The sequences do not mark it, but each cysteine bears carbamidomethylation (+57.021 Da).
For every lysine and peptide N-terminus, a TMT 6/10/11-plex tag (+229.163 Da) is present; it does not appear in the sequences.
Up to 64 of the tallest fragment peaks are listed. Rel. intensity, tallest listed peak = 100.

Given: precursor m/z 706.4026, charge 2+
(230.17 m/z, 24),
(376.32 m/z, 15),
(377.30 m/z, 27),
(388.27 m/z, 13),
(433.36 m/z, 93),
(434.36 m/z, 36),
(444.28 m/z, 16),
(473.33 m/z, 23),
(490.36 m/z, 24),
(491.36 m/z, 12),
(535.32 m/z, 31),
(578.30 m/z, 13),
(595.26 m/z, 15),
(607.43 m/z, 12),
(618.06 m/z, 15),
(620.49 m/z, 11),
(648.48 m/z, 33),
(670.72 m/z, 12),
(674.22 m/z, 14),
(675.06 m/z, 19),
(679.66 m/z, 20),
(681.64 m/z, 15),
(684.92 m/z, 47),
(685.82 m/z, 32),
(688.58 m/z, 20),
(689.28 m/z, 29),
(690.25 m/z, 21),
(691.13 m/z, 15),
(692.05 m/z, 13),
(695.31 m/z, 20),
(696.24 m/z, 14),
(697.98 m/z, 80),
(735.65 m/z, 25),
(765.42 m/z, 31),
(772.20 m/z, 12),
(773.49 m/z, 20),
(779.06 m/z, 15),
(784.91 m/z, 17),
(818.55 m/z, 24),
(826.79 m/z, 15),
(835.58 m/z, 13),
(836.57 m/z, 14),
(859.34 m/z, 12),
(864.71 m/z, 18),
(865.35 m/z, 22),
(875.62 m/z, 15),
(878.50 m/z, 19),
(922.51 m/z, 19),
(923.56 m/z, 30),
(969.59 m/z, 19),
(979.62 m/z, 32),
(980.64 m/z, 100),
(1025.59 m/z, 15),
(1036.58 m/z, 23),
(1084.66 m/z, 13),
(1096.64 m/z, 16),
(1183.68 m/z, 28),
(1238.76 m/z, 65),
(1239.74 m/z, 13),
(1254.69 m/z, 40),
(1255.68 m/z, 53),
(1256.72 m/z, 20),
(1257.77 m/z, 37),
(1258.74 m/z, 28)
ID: FLSTWDGK
Conf.: confident, 98%
Modifications: only the fixed ones
Elemental formula: C61[13C]8H104N12[15N]2O17
Share of listed intensity explained: 18%
Backbone bonds with an ion: 5 of 7
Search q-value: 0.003
Measured neutral mass: 1410.791 Da
Specificity: one end was not made by the enzyme
Labelled peaks:
| m/z | ion |
|---|---|
| 376.32 | y1+ |
| 433.36 | y2+ |
| 835.58 | y5+ |
| 922.51 | y6+ |
| 377.30 | b1+ |
| 490.36 | b2+ |
| 979.62 | b6+ |
| 1036.58 | b7+ |
| 836.57 | a5+ |
| 434.36 | y2+ isotope |

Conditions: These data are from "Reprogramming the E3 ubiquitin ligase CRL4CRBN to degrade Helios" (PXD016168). This sample is of Homo sapiens origin. The sample: run type: fraction series; strain: Jurkat; material: cells; health: T-cell acute lymphoblastic leukemia cell line; time: 4 hours; tmt channels: vehicle (DMSO) x3, ALV1 1 µM, ALV2 1 µM; fraction: 22. Proteolytic enzyme: trypsin. Which instrument and fragmentation? Orbitrap Fusion Lumos and CID. The fragment scans are low resolution (about ±0.5 m/z).